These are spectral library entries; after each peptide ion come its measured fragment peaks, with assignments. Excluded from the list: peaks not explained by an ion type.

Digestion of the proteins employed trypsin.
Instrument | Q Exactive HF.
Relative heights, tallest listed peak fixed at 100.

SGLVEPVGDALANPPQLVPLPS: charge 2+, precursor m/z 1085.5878
- 169.133; 3 "int PV-CO"
- 183.149; 12 "int PL-CO"
- 185.092; 1 "y2-H2O"
- 195.113; 1 "int PP"
- 197.128; 4 "int PV"
- 203.103; 100 "y2"
- 211.144; 8 "int PL"
- 213.159; 1 "int LV"
- 226.119; 4 "int PQ"
- 229.118; 1 "int VE"
- 242.150; 1 "int QL"
- 258.144; 7 "b3"
- 310.214; 1 "int LVP"
- 316.187; 2 "y3"
- 323.172; 14 "int PPQ"
- 326.172; 1 "int VEP"
- 329.220; 1 "a4"
- 339.203; 4 "b4-H2O"
- 357.213; 3 "b4"
- 369.177; 9 "int PVGD"
- 413.240; 7 "y4"
- 436.256; 21 "int PPQL"
- 440.211; 4 "int PVGDA"
- 458.260; 2 "a5"
- 486.256; 4 "b5"
- 512.308; 1 "y5"
- 535.325; 25 "int PPQLV"
- 553.298; 4 "int PVGDAL"
- 836.419; 1 "b9-H2O"
- 925.463; 2 "b10"
- 947.564; 4 "y9"
- 1109.582; 1 "b12"
- 1223.625; 3 "b13"
Confidence: very high

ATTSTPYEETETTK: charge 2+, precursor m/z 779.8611
- 129.102; 62 "y1-H2O"
- 130.086; 8 "y1-NH3"
- 136.075; 27 "imm Y"
- 145.097; 18 "a2"
- 147.112; 15 "y1"
- 155.082; 26 "b2-H2O"
- 173.092; 34 "b2"
- 230.149; 6 "y2-H2O"
- 248.160; 12 "y2"
- 256.129; 55 "b3-H2O"
- 343.160; 18 "b4-H2O"
- 349.207; 20 "y3"
- 390.167; 32 "int PYE"
- 422.153; 5 "int YEE"
- 444.209; 9 "b5-H2O"
- 478.247; 13 "y4"
- 519.206; 24 "int PYEE"
- 549.252; 10 "y9(2+)"
- 579.299; 30 "y5"
- 620.254; 11 "int PYEET"
- 690.330; 6 "y6-H2O"
- 708.339; 24 "y6"
- 837.382; 25 "y7"
- 1000.443; 19 "y8"
- 1079.482; 10 "y9-H2O"
- 1097.500; 100 "y9"
- 1285.583; 7 "y11"
Confidence: very high